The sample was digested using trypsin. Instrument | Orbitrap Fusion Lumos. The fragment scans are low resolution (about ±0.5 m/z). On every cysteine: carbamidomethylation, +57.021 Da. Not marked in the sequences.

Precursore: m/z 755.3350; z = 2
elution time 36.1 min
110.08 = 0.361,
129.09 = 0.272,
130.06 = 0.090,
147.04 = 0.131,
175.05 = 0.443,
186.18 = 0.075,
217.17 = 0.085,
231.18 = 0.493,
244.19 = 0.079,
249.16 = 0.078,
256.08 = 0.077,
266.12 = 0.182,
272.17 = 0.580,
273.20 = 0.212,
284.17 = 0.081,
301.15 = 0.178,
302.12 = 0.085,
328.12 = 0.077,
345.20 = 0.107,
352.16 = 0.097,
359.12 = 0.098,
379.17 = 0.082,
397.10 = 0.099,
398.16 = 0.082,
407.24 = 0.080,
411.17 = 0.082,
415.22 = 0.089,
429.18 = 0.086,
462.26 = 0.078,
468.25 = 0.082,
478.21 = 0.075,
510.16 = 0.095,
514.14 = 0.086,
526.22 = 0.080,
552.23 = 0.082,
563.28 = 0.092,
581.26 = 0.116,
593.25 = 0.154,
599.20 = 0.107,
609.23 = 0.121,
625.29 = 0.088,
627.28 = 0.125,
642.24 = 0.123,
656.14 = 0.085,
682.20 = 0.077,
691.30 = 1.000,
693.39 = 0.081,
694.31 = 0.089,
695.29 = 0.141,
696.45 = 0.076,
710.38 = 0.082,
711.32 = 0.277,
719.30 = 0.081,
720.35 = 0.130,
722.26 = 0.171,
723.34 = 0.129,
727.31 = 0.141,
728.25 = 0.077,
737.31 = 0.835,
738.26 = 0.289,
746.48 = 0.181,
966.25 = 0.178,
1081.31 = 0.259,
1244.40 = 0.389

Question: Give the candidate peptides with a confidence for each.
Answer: KHYDEDEAFAER
Chance of being right: 0.99

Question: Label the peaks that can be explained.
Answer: 110.08 imm H; 175.05 y1; 249.16 b2-17; 266.12 b2; 411.17 b3-18; 429.18 b3; 526.22 b4-18; 593.25 y5; 656.14 b5-17; 682.20 y11-18^2; 691.30 y11^2; 722.26 y6; 746.48 precursor-18^2; 966.25 y8; 1081.31 y9; 1244.40 y10

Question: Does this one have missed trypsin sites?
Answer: 1: after K1.

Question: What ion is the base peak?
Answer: For m/z 691.30, the assignment is y11^2: the last 11 residues (HYDEDEAFAER), charge 2+.

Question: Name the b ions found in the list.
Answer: b2 and b3.